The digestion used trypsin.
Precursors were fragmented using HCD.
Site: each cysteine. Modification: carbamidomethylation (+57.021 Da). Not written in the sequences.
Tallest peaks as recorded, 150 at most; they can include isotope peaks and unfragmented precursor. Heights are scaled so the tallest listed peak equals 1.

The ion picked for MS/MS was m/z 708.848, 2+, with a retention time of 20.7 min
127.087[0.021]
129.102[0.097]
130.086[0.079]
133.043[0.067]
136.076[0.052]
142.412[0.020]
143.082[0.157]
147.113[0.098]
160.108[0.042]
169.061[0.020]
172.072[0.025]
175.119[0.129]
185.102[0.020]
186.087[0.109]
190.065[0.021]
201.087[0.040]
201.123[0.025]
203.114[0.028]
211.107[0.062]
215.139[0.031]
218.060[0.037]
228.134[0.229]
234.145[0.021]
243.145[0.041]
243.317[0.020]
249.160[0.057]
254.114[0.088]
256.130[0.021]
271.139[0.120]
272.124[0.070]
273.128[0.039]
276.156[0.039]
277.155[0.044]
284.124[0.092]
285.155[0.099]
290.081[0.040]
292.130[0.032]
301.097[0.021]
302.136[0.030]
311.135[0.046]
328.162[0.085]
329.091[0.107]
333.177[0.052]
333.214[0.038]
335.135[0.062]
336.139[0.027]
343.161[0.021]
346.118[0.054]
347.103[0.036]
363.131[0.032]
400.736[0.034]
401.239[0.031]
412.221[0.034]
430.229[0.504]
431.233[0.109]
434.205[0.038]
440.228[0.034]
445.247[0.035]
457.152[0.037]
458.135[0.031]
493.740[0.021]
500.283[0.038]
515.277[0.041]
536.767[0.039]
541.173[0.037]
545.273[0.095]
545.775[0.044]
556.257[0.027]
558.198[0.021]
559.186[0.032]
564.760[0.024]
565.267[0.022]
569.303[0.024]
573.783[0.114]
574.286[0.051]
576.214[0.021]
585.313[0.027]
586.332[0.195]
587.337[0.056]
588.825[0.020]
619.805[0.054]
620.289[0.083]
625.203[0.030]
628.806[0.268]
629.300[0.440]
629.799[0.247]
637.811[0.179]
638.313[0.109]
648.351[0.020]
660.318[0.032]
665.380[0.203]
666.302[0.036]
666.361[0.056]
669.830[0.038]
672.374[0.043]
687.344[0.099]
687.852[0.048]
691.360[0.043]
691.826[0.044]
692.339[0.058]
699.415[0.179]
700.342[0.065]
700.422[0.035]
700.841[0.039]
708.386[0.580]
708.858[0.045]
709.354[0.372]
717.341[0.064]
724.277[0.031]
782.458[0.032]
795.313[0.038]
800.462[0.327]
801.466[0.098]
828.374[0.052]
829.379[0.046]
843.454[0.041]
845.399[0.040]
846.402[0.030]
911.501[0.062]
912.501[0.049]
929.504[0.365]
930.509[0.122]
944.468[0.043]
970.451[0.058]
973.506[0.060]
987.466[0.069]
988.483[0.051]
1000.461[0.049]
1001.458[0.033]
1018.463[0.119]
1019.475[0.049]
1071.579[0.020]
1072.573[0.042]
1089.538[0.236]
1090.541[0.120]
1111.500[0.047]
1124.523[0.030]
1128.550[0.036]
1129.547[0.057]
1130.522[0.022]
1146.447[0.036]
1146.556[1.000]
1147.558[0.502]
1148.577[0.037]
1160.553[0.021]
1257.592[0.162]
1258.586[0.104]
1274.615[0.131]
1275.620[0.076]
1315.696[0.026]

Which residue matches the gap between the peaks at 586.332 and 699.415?
The peaks are 113.083 apart, matching leucine or isoleucine (L/I) with residue mass 113.084.

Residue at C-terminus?
Lysine, i.e. K.

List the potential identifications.
[+43.0058]-VQGCETLRPGEK
Confidence in the match: 99%

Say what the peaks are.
[(129.102, "y(1)-H2O"), (130.086, "y(1)-NH3"), (133.043, "C(cam) immonium"), (143.082, "b(1)"), (147.113, "y(1)"), (186.087, "int(QG)"), (190.065, "int(GC-CO)"), (215.139, "int(TL)"), (218.060, "int(GC)"), (243.145, "a(2)"), (254.114, "b(2)-NH3"), (271.139, "b(2)"), (276.156, "y(2)"), (284.124, "int(PGE)"), (290.081, "int(CE)"), (311.135, "b(3)-NH3"), (328.162, "b(3)"), (329.091, "int(GCE-H2O)"), (333.177, "y(3)"), (346.118, "int(QGC)"), (347.103, "int(GCE)"), (400.736, "y(7)(2+)"), (401.239, "y(7)(2+) isotope"), (412.221, "y(4)-H2O"), (430.229, "y(4)"), (431.233, "y(4) isotope"), (440.228, "int(RPGE)"), (500.283, "int(ETLR)"), (545.273, "y(9)(2+)"), (545.775, "y(9)(2+) isotope"), (569.303, "y(5)-NH3"), (573.783, "y(10)(2+)"), (574.286, "y(10)(2+) isotope"), (586.332, "y(5)"), (587.337, "y(5) isotope"), (628.806, "y(11)-H2O(2+)"), (629.300, "y(11)-NH3(2+)"), (629.799, "y(11)-NH3(2+) isotope"), (637.811, "y(11)(2+)"), (638.313, "y(11)(2+) isotope"), (699.415, "y(6)"), (700.422, "y(6) isotope"), (782.458, "y(7)-H2O"), (800.462, "y(7)"), (801.466, "y(7) isotope"), (911.501, "y(8)-H2O"), (912.501, "y(8)-H2O isotope"), (929.504, "y(8)"), (930.509, "y(8) isotope"), (987.466, "b(8)"), (1089.538, "y(9)"), (1090.541, "y(9) isotope"), (1124.523, "b(10)-NH3"), (1128.550, "y(10)-H2O"), (1146.556, "y(10)"), (1147.558, "y(10) isotope"), (1257.592, "y(11)-NH3"), (1258.586, "y(11)-NH3 isotope"), (1274.615, "y(11)"), (1275.620, "y(11) isotope")]

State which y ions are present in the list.
y1, y2, y3, y4, y5, y6, y7, y8, y9, y10 and y11.